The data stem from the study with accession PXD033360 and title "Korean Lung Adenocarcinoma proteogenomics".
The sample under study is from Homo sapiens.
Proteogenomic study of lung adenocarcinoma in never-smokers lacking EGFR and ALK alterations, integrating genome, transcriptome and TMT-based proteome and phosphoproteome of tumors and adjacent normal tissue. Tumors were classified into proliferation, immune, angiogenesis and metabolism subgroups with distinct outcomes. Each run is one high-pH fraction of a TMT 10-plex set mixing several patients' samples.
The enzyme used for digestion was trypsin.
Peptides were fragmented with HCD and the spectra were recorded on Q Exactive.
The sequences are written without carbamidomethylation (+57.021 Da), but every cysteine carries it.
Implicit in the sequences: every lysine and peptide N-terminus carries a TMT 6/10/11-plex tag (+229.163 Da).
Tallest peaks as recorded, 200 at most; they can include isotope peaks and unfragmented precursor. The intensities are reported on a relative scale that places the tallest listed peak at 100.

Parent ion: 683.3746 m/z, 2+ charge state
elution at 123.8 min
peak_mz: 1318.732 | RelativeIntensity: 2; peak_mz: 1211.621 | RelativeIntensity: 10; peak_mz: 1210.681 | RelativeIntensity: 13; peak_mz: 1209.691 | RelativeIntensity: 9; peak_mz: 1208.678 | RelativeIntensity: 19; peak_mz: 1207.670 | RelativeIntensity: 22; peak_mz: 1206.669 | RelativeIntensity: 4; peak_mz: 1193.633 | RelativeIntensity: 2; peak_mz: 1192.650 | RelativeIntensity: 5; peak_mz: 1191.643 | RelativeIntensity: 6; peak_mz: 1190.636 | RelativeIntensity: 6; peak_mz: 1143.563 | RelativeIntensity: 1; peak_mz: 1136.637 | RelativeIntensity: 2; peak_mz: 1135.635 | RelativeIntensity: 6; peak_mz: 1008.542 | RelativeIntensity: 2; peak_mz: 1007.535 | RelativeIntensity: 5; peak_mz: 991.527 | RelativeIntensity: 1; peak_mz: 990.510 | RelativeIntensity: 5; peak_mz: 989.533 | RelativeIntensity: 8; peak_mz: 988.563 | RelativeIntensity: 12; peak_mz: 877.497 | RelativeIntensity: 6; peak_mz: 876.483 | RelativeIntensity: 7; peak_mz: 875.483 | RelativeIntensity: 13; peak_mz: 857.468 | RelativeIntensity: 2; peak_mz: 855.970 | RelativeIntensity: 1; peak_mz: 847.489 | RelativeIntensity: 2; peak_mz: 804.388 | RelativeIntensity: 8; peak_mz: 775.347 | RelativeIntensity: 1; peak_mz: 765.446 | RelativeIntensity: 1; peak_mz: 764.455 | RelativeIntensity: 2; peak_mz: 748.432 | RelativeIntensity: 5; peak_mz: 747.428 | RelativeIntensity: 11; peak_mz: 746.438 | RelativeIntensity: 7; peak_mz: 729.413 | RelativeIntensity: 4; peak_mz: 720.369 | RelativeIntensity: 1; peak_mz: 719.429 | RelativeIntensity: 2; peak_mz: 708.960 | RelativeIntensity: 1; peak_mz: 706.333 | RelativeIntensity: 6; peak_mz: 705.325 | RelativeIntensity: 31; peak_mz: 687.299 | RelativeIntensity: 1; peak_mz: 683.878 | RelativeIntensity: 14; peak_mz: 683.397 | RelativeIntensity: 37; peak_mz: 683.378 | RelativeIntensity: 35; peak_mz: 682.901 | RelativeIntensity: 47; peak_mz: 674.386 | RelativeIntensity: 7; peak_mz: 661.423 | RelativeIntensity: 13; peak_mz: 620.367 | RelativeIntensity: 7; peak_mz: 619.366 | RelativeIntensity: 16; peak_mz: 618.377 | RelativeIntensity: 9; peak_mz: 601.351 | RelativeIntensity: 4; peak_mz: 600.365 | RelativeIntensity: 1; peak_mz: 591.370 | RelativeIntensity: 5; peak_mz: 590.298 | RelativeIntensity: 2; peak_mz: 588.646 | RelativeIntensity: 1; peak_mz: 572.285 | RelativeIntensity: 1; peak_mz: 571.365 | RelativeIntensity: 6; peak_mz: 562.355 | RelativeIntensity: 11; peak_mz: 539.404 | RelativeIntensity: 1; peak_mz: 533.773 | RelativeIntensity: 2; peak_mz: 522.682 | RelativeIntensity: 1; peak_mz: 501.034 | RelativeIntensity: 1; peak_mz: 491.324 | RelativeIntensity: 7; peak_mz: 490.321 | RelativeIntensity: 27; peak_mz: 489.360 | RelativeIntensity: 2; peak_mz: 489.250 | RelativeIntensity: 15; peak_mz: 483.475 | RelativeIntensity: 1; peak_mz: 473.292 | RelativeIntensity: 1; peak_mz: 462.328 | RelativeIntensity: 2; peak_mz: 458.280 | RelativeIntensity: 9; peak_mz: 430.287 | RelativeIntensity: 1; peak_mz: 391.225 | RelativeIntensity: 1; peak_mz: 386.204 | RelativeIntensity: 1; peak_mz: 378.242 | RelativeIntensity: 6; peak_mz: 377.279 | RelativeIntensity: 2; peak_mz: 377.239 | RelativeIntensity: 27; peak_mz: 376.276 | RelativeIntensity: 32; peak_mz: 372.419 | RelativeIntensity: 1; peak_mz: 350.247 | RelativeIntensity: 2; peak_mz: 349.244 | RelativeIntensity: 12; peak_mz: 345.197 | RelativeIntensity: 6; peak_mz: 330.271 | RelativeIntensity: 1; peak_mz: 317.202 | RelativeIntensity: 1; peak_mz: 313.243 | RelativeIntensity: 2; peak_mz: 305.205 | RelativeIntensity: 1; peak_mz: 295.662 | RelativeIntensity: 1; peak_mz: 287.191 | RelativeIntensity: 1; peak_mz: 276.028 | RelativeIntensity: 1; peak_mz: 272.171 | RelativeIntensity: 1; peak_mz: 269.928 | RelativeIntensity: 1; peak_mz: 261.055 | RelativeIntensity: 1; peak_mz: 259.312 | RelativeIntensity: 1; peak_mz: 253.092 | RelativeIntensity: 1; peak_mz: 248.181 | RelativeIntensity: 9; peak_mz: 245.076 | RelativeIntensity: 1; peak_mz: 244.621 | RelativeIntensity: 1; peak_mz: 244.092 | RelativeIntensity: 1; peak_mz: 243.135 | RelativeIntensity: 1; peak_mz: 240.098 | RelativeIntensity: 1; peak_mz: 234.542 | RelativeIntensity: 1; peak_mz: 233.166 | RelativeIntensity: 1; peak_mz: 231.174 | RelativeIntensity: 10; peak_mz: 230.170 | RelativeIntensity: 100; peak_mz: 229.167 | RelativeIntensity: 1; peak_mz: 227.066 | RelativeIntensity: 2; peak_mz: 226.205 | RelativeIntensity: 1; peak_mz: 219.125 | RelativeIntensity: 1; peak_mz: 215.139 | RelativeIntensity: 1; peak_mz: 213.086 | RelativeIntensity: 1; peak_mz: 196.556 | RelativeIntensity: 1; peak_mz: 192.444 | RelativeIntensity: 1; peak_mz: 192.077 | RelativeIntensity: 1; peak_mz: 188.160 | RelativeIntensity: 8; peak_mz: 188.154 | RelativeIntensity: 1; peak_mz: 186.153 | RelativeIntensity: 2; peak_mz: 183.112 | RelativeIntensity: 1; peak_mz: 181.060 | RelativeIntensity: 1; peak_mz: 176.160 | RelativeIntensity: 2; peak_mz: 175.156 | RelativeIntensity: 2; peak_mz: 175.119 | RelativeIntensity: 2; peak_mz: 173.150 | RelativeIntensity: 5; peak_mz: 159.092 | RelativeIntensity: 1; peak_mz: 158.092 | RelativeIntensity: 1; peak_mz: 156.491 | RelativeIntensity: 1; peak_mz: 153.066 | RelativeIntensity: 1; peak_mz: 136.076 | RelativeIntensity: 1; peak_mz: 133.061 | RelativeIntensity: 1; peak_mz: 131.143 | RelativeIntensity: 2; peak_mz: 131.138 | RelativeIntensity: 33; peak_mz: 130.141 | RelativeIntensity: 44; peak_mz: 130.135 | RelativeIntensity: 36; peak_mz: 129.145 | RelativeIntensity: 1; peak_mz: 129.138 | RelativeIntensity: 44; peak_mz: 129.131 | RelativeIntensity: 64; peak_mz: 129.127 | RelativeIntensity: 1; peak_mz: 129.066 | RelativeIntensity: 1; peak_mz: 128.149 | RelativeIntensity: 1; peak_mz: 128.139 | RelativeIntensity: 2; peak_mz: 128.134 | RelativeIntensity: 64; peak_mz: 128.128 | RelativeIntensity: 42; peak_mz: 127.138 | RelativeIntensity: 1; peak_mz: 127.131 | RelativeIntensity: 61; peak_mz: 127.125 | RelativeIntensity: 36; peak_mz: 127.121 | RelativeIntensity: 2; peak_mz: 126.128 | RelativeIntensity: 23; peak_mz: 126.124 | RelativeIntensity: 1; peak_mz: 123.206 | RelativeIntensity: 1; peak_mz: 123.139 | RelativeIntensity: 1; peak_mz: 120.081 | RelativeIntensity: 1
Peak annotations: 376.28 y1 +K, 562.36 y2 +W, 661.42 y3 +V, 287.19 b1 +G, 489.25 b3 +SD, 590.30 b4 +T, 705.33 b5 +D, 804.39 b6 +V, 572.29 b4-H2O, 683.38 precursor++, 159.09 immonium W, 230.17 intact tag, 126.12 tag reporter, 126.13 tag reporter, 127.12 tag reporter, 127.13 tag reporter, 127.13 tag reporter, 127.14 tag reporter, 128.13 tag reporter, 128.13 tag reporter, 128.14 tag reporter, 129.13 tag reporter, 129.13 tag reporter, 129.14 tag reporter, 129.15 tag reporter, 130.14 tag reporter, 130.14 tag reporter, 131.14 tag reporter, 131.14 tag reporter, 231.17 intact tag iso1, 377.28 y1 iso1, 683.88 precursor++ iso1, 706.33 b5 iso1
Candidates:
- GSDTDVWK 0.98
Molecular formula: C55[13C]8H98N12[15N]2O19
Calculated monoisotopic mass: 1364.7342 Da
Precursor error: +0.3 ppm
Explained intensity: 58%
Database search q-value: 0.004
From protein: Protein O-mannosyl-transferase 1 (POMT1, Q9Y6A1)
Location: 452-459
Protein's organism: Homo sapiens
Observed mass: 1364.735 Da